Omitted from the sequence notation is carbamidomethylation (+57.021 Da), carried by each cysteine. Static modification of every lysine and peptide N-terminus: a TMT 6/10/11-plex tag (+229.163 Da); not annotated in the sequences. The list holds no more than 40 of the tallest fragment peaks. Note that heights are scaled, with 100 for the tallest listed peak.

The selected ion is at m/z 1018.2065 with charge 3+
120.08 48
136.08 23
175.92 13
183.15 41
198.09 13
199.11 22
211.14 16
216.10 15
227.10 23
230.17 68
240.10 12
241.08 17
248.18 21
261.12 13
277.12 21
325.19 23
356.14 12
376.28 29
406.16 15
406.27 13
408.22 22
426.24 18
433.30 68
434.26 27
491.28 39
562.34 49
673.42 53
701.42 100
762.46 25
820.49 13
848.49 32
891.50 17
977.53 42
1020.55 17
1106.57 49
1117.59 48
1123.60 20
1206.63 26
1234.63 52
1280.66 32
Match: GFGPIFEEQPINTIYPEESLEGK 99%
Calculated mass: 3051.5847 Da; Backbone bonds with an ion: 15 of 22; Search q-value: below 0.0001; Protein: Contactin-1 (Cntn1, P12960); Position in protein: 38-60; Observed mass: 3051.598 Da
Annotation:
701.42,b5
230.17,intact tag
433.30,y2
673.42,a5
1234.63,b9
562.34,y3
1106.57,b8
1117.59,y8
120.08,immonium F
977.53,b7
183.15,internal PI-CO
491.28,b3
848.49,b6
1280.66,y9
376.28,y1
434.26,b2
1206.63,a9
762.46,y5
325.19,internal PIN
227.10,internal PE
136.08,immonium Y
199.11,internal PE-CO
277.12,internal FE
426.24,internal PINT
1020.55,y7
891.50,y6
211.14,internal PI
406.16,internal FEE
216.10,internal NT
261.12,internal YP
198.09,internal NT-H2O
820.49,a6
406.27,a2
356.14,internal PEE

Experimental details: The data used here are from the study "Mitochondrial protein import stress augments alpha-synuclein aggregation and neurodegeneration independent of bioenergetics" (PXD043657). Species: Mus musculus. Experimental condition: material: spinal cord, Triton X-100 insoluble fraction; extract: 0.5% Triton X-100 insoluble fraction. Proteolytic enzyme: trypsin. Acquisition was done on Orbitrap Fusion Lumos.